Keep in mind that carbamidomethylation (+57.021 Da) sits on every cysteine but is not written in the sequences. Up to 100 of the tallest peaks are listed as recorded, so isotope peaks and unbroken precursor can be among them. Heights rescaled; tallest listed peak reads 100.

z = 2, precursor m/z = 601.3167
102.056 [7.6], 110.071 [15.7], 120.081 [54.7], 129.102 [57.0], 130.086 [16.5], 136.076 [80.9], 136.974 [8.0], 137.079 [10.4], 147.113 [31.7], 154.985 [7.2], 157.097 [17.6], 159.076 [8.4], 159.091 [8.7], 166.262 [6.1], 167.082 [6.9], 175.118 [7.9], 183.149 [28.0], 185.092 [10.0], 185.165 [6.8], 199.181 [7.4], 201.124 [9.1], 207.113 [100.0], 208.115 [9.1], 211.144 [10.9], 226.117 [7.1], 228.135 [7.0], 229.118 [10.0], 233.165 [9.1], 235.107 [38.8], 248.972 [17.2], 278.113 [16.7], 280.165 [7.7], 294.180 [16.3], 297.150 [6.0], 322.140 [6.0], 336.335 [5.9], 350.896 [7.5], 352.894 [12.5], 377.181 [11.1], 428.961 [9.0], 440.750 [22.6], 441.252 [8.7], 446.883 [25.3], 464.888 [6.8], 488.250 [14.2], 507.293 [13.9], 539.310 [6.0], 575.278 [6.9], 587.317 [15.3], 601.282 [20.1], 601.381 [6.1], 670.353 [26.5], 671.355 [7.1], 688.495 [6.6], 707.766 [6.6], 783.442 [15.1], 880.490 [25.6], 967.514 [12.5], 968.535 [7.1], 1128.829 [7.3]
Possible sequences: {"AYSPIYNVFK": "99%"}
Elemental formula: C59H84N12O15
Explained intensity: 70%
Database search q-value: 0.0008
Protein: Uncharacterized protein (H312_00433, A0A059F5D5)
Position in protein: 123-132
Protein's organism: Anncaliia algerae
Observed mass: 1200.619 Da
Peak labels:
y1: 147.11
y2: 294.18
y4: 507.29
y5: 670.35
y6: 783.44
y7: 880.49
y7^2: 440.75
y8: 967.51
b2: 235.11
b3: 322.14
y1-H2O: 129.10
y1-NH3: 130.09
a2: 207.11
internal SP-CO: 157.10
internal SP-H2O: 167.08
internal PI-CO: 183.15
internal SP: 185.09
internal PI: 211.14
internal YN: 278.11
internal YNV: 377.18
internal PIYN: 488.25
internal PIYNV: 587.32
imm(F): 120.08
imm(Y): 136.08
imm(Y) M+1: 137.08
a2 M+1: 208.12
y7^2 M+1: 441.25
y5 M+1: 671.36

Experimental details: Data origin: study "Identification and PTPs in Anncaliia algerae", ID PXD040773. In terms of species, the sample is from Anncaliia algerae. The sample: material: purified polar tubes from germinated spores; extract: total extract: 2.5% SDS with 100 mM DTT. Digestion protease: trypsin. Spectra were recorded on Q Exactive HF using HCD fragmentation.